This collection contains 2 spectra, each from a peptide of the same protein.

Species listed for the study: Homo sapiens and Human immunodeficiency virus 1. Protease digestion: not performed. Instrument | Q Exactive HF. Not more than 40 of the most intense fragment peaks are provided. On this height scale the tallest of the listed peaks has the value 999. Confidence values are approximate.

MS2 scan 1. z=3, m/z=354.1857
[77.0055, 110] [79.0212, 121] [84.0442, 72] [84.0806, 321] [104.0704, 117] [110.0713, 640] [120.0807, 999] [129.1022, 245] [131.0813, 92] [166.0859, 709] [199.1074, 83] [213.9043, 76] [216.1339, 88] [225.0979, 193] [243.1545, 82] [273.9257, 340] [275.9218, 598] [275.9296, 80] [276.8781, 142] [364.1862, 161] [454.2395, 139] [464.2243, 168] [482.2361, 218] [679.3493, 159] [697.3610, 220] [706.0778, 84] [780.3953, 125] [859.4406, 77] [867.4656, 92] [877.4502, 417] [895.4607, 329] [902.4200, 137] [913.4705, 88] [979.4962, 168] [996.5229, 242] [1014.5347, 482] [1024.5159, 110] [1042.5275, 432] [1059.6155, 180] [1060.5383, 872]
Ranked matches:
1) HSKESKPTF [99%]
Peak labels:
  166.0859 y1 +F
  364.1862 y3 +PT
  225.0979 b2 +HS
  482.2361 b4 +KE
  697.3610 b6 +SK
  895.4607 b8 +PT
  464.2243 b4-H2O
  679.3493 b6-H2O
  877.4502 b8-H2O
  454.2395 a4
  867.4656 a8
  1060.5383 prec
  199.1074 int. PT
  216.1339 int. SK
  84.0442 imm. E-H2O
  84.0806 imm. K-NH3
  110.0713 imm. H
  120.0807 imm. F

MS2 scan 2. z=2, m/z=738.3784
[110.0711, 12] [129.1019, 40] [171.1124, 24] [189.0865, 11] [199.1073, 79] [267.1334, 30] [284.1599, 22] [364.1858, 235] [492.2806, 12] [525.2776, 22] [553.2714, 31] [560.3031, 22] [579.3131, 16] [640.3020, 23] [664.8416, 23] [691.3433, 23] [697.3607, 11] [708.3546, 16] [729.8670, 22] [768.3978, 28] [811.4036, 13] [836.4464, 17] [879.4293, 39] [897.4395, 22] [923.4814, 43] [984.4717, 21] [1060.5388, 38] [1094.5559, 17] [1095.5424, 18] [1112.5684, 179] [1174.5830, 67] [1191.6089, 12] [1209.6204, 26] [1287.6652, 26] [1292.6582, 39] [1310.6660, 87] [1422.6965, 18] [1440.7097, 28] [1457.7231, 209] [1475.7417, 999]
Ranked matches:
1) STINHSKESKPTF [99%]
Peak labels:
  267.1334 y2 +TF
  364.1858 y3 +P
  492.2806 y4 +K
  579.3131 y5 +S
  708.3546 y6 +E
  836.4464 y7 +K
  923.4814 y8 +S
  1060.5388 y9 +H
  1174.5830 y10 +N
  1287.6652 y11 +I
  189.0865 b2 +ST
  553.2714 b5 +INH
  640.3020 b6 +S
  768.3978 b7 +K
  897.4395 b8 +E
  984.4717 b9 +S
  1112.5684 b10 +K
  1209.6204 b11 +P
  1310.6660 b12 +T
  284.1599 b3-H2O
  879.4293 b8-H2O
  1094.5559 b10-H2O
  1095.5424 b10-NH3
  1191.6089 b11-H2O
  1292.6582 b12-H2O
  525.2776 a5
  729.8670 prec-NH3++
  1475.7417 prec
  171.1124 int. PT-CO
  199.1073 int. PT
  110.0711 imm. H

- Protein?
  SLAM family member 6 (SLAMF6, Q96DU3, Homo sapiens).

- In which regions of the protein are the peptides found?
  STINHSKESKPTF (310-322), HSKESKPTF (314-322).

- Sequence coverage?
  They cover 13 of 332 residues (4%).